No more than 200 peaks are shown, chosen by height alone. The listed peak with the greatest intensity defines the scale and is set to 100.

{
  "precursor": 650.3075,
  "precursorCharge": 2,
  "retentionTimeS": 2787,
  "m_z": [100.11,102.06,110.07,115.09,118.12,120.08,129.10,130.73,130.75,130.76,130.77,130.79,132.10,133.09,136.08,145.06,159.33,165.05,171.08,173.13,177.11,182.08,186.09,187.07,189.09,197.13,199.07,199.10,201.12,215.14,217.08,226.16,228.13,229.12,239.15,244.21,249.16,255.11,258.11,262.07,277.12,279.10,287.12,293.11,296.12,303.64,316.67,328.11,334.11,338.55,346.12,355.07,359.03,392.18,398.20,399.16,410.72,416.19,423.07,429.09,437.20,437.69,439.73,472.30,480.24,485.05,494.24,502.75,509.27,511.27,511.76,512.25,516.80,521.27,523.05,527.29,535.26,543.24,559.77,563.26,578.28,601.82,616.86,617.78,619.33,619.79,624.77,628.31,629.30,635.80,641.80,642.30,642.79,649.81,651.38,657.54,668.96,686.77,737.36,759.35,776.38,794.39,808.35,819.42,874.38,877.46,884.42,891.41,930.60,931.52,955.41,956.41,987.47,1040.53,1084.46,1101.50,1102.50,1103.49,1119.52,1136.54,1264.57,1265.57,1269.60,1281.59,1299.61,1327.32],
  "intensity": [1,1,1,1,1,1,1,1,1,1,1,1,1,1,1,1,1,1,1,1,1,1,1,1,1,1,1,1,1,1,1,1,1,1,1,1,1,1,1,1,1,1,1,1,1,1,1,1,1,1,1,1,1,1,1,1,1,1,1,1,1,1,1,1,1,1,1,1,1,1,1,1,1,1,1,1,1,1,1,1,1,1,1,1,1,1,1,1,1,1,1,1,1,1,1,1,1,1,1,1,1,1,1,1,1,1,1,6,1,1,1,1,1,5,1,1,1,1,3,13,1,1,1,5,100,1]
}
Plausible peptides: {"GSDRFGRDLNY": 0.90}
PTMs: none; Formula: C55H82N18O19; Backbone bonds with an ion: 8 of 10; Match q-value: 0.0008; Observed mass: 1298.600 Da; Residues whose order the peaks leave open: G1-S2, G6-R7
Fragment matches:
immonium F 120.08
immonium Y 136.08
b2 145.06
y1 182.08
y2-NH3 279.10
y2 296.12
y3-NH3 392.18
b4-NH3 399.16
b4 416.19
b8-H2O^2 437.20
b8-NH3^2 437.69
b9-NH3^2 494.24
b9^2 502.75
y8-H2O^2 511.76
y8-NH3^2 512.25
a5 535.26
b10^2 559.77
b5 563.26
y9^2 578.28
precursor-NH3^2 641.80
precursor-NH3^2 M+1 642.30
y6 737.36
b7-NH3 759.35
b7 776.38
b8-NH3 874.38
y7 884.42
b8 891.41
b9-NH3 987.47
y8 1040.53
b10-NH3 1101.50
b10-NH3 M+1 1102.50
precursor 1299.61

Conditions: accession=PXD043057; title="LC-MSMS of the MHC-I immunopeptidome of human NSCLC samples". The sample material stems from Homo sapiens. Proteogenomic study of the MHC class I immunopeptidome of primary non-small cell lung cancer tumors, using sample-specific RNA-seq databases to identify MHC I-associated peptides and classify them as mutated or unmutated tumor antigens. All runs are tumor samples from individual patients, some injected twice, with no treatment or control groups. Which protease was used? None; the peptides were measured undigested. MS/MS acquired on orbitrap.